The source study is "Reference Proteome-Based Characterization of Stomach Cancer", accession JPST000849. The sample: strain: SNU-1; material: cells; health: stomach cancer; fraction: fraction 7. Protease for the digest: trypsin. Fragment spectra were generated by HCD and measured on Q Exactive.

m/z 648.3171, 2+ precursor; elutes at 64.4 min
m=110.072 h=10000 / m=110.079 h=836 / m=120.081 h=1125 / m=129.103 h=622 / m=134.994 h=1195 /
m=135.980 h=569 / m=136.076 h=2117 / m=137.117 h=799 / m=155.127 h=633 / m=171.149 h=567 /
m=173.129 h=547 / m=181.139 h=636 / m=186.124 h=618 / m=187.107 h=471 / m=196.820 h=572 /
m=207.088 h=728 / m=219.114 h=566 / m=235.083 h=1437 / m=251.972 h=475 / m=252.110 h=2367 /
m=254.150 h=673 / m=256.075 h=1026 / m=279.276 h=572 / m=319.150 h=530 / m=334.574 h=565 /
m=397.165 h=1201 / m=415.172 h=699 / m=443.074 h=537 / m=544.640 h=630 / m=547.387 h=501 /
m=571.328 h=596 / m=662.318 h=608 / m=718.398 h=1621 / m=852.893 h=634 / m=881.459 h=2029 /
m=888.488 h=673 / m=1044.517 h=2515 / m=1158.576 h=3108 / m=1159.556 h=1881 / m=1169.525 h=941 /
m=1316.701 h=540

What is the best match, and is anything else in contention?
HNYYFINYR[Label:13C(6)] (0.99)

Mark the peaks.
110.072 -> imm H, 120.081 -> imm F, 136.076 -> imm Y, 181.139 -> y(1), 235.083 -> b(2)-NH3, 252.110 -> b(2), 397.165 -> b(3)-H2O, 415.172 -> b(3), 571.328 -> y(4), 718.398 -> y(5), 881.459 -> y(6), 1044.517 -> y(7), 1158.576 -> y(8)

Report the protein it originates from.
General transcription factor IIE subunit 1 (GTF2E1, P29083), residues 89 to 97.

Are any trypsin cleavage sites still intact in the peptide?
Count: 0.

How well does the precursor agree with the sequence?
From the calculated m/z, 648.3168, an error of +0.5 ppm follows.